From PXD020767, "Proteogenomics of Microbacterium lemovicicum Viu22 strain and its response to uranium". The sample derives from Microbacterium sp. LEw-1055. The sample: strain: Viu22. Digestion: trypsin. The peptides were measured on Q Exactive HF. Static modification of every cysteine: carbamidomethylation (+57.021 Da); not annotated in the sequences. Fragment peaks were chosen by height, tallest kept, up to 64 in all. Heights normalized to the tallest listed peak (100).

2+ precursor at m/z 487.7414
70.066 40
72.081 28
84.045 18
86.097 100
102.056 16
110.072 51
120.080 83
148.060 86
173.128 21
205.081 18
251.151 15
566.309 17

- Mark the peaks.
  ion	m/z
y_1 +E	148.060
y_2 +G	205.081
b_2 +HL	251.151
b_5 +MLA	566.309
imm E-H2O	84.045
imm L/I	86.097
imm E	102.056
imm H	110.072
imm F	120.080

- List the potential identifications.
  HLMLAFGGE
Est. probability: 99%
Not ruled out: none

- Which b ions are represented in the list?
  b2 and b5.